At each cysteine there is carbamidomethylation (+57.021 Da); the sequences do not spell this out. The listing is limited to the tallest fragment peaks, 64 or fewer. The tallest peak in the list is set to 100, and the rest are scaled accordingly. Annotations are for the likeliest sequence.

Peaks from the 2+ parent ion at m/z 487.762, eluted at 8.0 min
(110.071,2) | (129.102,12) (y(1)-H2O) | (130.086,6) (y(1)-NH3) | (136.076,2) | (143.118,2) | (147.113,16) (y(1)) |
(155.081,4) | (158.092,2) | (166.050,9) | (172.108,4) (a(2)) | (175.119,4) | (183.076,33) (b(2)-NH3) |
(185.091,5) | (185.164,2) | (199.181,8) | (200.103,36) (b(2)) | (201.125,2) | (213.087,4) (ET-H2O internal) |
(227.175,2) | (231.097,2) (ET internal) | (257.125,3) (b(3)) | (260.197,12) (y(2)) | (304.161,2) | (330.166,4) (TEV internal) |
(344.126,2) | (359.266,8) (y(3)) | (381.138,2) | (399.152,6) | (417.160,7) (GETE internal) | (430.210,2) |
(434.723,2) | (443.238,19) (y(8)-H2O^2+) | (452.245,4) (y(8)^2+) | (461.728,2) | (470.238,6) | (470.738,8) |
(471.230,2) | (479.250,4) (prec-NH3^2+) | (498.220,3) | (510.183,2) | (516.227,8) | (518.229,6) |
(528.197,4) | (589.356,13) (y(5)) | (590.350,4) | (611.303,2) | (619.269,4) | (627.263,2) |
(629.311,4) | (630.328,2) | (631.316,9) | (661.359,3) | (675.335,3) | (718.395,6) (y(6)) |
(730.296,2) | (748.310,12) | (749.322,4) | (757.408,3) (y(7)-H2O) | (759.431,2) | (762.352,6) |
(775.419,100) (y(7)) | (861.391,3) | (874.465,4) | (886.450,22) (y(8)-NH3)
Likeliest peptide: AQGETEVLK, 99%
PTMs: none
Monoisotopic mass: 973.5080 Da
Bond coverage: 7 of 8
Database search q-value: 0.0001
Measured neutral mass: 973.509 Da

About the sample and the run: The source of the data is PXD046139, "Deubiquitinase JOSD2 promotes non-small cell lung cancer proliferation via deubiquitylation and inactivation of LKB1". Taxonomy: Homo sapiens. The sample: material: cell lysate affinity pull-down. The digestion used trypsin. MS2 spectra: HCD, acquired on Q Exactive Plus.